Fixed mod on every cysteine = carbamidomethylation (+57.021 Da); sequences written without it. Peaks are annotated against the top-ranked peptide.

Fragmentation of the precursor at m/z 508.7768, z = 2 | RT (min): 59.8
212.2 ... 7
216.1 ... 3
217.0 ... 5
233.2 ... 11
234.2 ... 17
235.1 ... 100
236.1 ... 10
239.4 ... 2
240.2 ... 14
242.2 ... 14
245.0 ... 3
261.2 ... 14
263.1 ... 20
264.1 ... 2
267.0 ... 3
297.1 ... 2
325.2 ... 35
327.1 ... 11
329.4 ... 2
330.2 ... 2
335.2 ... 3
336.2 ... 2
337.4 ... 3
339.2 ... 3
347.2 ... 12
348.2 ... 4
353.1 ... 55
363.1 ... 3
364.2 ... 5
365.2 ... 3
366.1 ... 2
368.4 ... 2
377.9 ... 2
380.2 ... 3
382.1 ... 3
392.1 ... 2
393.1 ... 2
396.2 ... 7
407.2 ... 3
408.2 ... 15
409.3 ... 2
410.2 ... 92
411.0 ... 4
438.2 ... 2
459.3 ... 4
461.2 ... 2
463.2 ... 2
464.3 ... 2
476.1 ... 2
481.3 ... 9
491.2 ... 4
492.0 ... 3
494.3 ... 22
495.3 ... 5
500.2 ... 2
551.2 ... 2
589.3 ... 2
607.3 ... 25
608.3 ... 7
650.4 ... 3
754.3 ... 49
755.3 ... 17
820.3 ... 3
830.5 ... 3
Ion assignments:
216.1,y2-H2O
234.2,y2
235.1,a2
245.0,b2-H2O
263.1,b2
330.2,y3-NH3
347.2,y3
382.1,a3
392.1,b3-H2O
410.2,b3
411.0,b3 M+1
494.3,y4
589.3,y5-H2O
607.3,y5
608.3,y5 M+1
754.3,y6
755.3,y6 M+1
Rank 1: DFFLFLSK
Conf.: confident
PTMs: none | Chemical formula: C52H73N9O12 | Error: +1.2 ppm | Explained intensity: 56% | Bond coverage: 5 of 7 | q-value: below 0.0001 | Protein's organism: Bacillus subtilis | Observed mass: 1015.539 Da | Order not shown by the fragments: D1-F2, S7-K8

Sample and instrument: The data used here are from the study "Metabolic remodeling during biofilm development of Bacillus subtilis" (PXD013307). This sample is of Bacillus subtilis subsp. subtilis NCIB 3610 = ATCC 6051 = DSM 10 origin. Sample details: strain: NCIB 3610; material: pellicle biofilm cells; time: 28 h. Cleaved with trypsin. The peptide ions were fragmented by HCD. MS2 resolution: low (0.5 m/z tolerance).